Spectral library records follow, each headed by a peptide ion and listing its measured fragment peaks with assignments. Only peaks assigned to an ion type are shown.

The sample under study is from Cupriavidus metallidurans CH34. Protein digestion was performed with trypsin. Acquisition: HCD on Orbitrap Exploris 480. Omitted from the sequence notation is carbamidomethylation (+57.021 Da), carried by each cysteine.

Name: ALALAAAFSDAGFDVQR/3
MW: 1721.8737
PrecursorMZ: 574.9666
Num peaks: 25
157.133 86 a2+
158.091 13 y1-NH3+
175.119 84 y1+
185.128 92 b2+
191.117 16 AF-CO internal
203.065 11 SD internal
214.118 20 AAA internal
219.112 17 AF internal
235.107 12 FS internal
256.165 76 b3+
303.175 24 y2+
327.202 32 ALAA internal
361.180 12 y6++
402.245 58 y3+
440.287 11 b5+
511.317 25 b6+
517.270 64 y4+
582.354 11 b7+
664.334 38 y5+
721.361 100 y6+
792.399 60 y7+
907.428 36 y8+
994.458 38 y9+
1141.512 17 y10+
1212.547 11 y11+
Reliability: very strong